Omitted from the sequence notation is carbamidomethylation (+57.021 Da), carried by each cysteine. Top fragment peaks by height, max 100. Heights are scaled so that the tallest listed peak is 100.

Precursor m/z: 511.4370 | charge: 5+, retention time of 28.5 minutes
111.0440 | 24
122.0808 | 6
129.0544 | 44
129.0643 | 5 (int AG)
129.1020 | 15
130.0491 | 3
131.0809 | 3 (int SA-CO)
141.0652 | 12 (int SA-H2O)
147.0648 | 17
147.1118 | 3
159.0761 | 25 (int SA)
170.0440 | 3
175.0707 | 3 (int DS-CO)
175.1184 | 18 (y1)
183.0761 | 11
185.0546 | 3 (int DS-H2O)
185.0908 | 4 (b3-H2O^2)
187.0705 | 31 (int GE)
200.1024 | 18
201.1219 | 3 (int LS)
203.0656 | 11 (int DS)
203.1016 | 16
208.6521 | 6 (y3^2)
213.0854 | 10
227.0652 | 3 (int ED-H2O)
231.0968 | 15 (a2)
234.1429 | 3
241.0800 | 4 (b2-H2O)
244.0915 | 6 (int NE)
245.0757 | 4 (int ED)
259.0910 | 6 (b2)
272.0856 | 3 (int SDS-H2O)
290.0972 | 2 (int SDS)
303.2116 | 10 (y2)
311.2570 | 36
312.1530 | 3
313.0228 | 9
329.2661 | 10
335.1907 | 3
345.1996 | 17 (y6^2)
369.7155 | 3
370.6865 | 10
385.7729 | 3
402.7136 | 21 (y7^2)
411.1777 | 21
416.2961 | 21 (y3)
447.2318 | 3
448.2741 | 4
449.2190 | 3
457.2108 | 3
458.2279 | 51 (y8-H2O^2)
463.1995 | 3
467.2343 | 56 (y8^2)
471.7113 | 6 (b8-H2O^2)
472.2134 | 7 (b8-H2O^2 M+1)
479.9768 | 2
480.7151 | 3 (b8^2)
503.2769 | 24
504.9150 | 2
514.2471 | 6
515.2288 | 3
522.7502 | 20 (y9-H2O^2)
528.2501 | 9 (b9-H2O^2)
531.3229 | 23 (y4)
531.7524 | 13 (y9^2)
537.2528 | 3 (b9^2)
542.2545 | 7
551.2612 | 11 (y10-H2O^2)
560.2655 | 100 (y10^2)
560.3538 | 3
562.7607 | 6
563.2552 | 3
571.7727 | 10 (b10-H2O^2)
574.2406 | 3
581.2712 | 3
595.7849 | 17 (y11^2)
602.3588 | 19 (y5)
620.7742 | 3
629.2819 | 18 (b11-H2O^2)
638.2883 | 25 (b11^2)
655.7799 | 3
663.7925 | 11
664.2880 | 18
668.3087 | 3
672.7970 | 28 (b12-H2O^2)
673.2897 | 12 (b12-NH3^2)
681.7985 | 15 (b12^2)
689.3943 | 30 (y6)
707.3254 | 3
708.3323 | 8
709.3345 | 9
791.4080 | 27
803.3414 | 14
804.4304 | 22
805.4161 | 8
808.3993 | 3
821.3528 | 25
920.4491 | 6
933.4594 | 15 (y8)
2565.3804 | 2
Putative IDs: {"EEKKDSNELSDSAGEEDSADLKR as its M+1 isotope": 0.90}
Intensity explained: 59%
Bond coverage: 15 of 22
Organism: Homo sapiens
Order not shown by the fragments: K3-E8, S10-D11

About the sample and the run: Origin (species): Homo sapiens. Digestion enzyme: trypsin. Precursor fragmentation: HCD.